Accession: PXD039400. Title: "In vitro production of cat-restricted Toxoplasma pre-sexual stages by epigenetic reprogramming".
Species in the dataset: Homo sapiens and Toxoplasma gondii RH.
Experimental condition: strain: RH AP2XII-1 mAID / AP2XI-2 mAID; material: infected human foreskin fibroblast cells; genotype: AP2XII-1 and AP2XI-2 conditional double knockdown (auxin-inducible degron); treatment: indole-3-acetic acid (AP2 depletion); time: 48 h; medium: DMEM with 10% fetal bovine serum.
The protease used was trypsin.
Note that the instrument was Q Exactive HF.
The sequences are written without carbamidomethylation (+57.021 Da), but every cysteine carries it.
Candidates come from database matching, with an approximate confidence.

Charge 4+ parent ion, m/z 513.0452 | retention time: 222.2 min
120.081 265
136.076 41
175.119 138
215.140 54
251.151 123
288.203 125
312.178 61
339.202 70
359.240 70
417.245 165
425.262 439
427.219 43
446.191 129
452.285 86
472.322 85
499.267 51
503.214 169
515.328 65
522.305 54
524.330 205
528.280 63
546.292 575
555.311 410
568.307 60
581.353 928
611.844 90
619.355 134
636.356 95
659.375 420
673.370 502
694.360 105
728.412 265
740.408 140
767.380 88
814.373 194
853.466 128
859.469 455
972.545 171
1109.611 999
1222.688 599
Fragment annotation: 175.119 y1, 288.203 y2, 417.245 y3, 546.292 y4, 659.375 y5, 251.151 b2, 1109.611 b9, 555.311 b9++, 1222.688 b10, 611.844 b10++, 528.280 y4-H2O, 427.219 internal-PLSE, 136.076 immonium Y
Candidates:
1) LHLYRPLSELPALEELR | 0.99
Elemental formula: C94H153N25O26
Theoretical neutral mass: 2048.1419 Da
Matched intensity: 43%
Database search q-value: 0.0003